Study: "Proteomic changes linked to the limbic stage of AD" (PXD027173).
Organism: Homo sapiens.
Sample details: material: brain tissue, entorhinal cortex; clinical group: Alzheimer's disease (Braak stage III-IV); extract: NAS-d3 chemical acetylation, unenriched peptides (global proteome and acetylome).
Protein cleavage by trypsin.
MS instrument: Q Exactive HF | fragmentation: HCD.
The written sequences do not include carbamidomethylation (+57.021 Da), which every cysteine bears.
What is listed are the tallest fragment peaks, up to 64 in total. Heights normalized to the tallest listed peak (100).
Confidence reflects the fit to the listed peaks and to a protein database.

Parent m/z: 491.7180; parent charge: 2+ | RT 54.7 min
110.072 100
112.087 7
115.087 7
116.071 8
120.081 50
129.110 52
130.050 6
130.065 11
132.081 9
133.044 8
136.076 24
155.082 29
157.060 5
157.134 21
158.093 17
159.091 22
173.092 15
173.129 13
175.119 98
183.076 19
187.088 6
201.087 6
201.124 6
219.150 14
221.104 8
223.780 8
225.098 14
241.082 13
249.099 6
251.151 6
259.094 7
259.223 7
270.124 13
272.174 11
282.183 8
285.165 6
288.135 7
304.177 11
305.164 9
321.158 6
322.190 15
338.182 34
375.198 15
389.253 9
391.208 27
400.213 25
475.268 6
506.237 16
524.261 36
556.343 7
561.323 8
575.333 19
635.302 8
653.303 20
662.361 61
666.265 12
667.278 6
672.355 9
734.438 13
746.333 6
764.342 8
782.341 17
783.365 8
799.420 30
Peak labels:
175.119  y1 +R
338.182  y2 +Y
524.261  y3 +W
653.303  y4 +E
782.341  y5 +E
201.087  b2 +EA
158.093  y1-NH3
321.158  y2-NH3
764.342  y5-H2O
183.076  b2-H2O
173.092  a2
112.087  R-NH3 immonium
136.076  Y immonium
159.091  W immonium
First choice: EAEEWYR
Conf.: very high
Modified residues: none | Calculated monoisotopic mass: 981.4192 Da | Error: +2.3 ppm | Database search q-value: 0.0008 | Protein match: Glial fibrillary acidic protein (GFAP, P14136) | Protein positions: 252-258 | Measured neutral mass: 981.421 Da